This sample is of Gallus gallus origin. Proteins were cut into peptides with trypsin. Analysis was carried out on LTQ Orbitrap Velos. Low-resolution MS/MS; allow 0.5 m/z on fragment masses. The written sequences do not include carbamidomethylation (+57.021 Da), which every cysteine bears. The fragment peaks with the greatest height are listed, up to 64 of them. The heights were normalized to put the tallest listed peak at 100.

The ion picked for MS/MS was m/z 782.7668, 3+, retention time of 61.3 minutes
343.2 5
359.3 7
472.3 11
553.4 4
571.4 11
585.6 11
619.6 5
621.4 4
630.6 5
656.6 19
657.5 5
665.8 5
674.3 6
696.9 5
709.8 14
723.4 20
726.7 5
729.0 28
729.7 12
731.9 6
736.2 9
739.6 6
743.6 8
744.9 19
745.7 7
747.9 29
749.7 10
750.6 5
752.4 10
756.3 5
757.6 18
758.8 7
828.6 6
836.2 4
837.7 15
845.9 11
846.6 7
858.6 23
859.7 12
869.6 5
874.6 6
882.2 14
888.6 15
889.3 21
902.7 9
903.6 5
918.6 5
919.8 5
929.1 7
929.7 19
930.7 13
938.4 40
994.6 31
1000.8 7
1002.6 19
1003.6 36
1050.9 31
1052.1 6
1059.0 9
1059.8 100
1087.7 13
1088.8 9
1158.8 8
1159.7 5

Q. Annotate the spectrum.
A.
- 359.3: y3 +IAR
- 585.6: y5 +IL
- 656.6: y6 +A
- 757.6: y7 +T
- 858.6: y8 +T
- 1000.8: y10 +AA
- 1087.7: y11 +S
- 1158.8: y12 +A
- 888.6: y18++
- 1002.6: y20++ +EV
- 343.2: b3 +TKI
- 571.4: b5 +EV
- 709.8: b14++
- 744.9: b15++ +A
- 845.9: b17++ +TT
- 994.6: b20++ +AIL
- 1050.9: b21++ +I
- 739.6: y7-H2O
- 553.4: b5-H2O
- 621.4: b12-H2O++
- 736.2: b15-H2O++
- 472.3: b4 or y4
- 938.4: y19++ or b19++
- 657.5: y6 iso1
- 758.8: y7 iso1
- 859.7: y8 iso1
- 1088.8: y11 iso1
- 1159.7: y12 iso1

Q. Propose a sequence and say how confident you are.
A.
1) TKIEVSEDGTKASAATTAILIAR | 0.99

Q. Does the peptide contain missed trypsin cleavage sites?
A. Missed cleavage count: 2; located after K2 and K11.

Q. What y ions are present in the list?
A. y3, y5, y6, y7, y8, y10, y11, y12, y18 and y20.

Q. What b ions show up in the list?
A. b3, b5, b14, b15, b17, b20 and b21.

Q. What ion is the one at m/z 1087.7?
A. The signal at m/z 1087.7 is annotated y11: the last 11 residues (SAATTAILIAR), charge 1+.